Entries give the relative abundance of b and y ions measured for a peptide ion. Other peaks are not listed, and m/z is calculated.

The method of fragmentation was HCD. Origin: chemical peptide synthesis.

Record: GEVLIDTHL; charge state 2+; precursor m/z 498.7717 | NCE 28
132.102|10% (y1)
187.071|78% (b2)
269.161|27% (y2)
286.140|63% (b3)
356.205|5% (y6^2)
370.208|28% (y3)
399.224|13% (b4)
405.740|6% (y7^2)
485.235|47% (y4)
598.320|100% (y5)
711.404|96% (y6)
810.472|37% (y7)

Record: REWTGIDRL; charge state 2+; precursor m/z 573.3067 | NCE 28
132.102|6% (y1)
286.151|14% (b2)
288.203|98% (y2)
403.230|4% (y3)
472.230|6% (b3)
507.759|62% (b8^2)
630.299|13% (b5)
674.383|6% (y6)
743.383|27% (b6)
858.410|100% (b7)
860.462|18% (y7)
989.505|22% (y8)

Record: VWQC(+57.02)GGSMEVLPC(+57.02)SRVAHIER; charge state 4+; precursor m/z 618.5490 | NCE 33
175.119|18% (y1)
286.155|16% (b2)
408.880|19% (y10^3)
414.214|4% (b3)
484.275|3% (y8^2)
554.305|6% (y4)
564.291|6% (y9^2)
566.292|3% (y14^3)
612.817|100% (y10^2)
614.310|17% (y16^3)
633.317|4% (y17^3)
669.359|28% (y11^2)
718.893|32% (y12^2)
723.345|6% (b19^3)
783.414|24% (y13^2)
848.935|8% (y14^2)
949.472|5% (y17^2)

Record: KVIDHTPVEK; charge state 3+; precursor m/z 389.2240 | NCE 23
147.113|20% (y1)
228.171|2% (b2)
236.642|20% (y4^2)
276.155|13% (y2)
287.166|14% (y5^2)
297.174|26% (b5^2)
347.698|37% (b6^2)
355.695|9% (y6^2)
375.224|10% (y3)
396.224|2% (b7^2)
413.209|8% (y7^2)
445.758|7% (b8^2)
456.282|10% (b4)
469.751|34% (y8^2)
472.277|100% (y4)
510.280|54% (b9^2)
519.285|55% (y9^2)
573.324|20% (y5)
593.341|21% (b5)
694.388|7% (b6)
710.383|3% (y6)

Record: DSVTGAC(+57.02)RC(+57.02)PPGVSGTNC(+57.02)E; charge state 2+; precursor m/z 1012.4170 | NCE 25
203.066|3% (b2)
302.135|4% (b3)
308.091|42% (y2)
403.182|12% (b4)
422.134|30% (y3)
460.204|2% (b5)
523.182|9% (y4)
531.241|6% (b6)
552.732|1% (b10^2)
580.203|23% (y5)
629.769|2% (b12^2)
667.235|74% (y6)
679.303|4% (b13^2)
691.272|3% (b7)
722.819|2% (b14^2)
747.300|3% (y13^2)
766.304|8% (y7)
782.819|3% (y14^2)
801.854|4% (b16^2)
811.329|13% (y15^2)
823.325|5% (y8)
847.373|30% (b8)
858.875|7% (b17^2)
861.853|29% (y16^2)
911.387|6% (y17^2)
920.378|25% (y9)
938.890|29% (b18^2)
1007.403|100% (b9)
1017.431|93% (y10)
1104.456|19% (b10)
1177.461|11% (y11)
1201.509|4% (b11)
1258.530|8% (b12)
1333.562|5% (y12)
1357.599|43% (b13)
1444.631|10% (b14)
1493.593|3% (y13)
1501.652|2% (b15)

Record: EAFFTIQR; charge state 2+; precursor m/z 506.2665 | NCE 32
175.119|14% (y1)
201.087|25% (b2)
259.158|1% (y4^2)
303.178|17% (y2)
332.692|3% (y5^2)
348.155|5% (b3)
406.227|1% (y6^2)
416.262|30% (y3)
517.309|100% (y4)
664.378|71% (y5)
811.446|35% (y6)
882.483|4% (y7)

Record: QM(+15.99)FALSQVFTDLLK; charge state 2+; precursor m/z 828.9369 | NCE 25
147.113|18% (y1)
260.197|20% (y2)
276.101|21% (b2)
373.281|10% (y3)
423.170|6% (b3)
488.308|7% (y4)
494.207|8% (b4)
582.337|5% (y10^2)
589.356|15% (y5)
607.291|6% (b5)
736.424|47% (y6)
835.492|34% (y7)
963.551|38% (y8)
1050.583|100% (y9)
1163.667|49% (y10)
1234.704|22% (y11)
1381.773|40% (y12)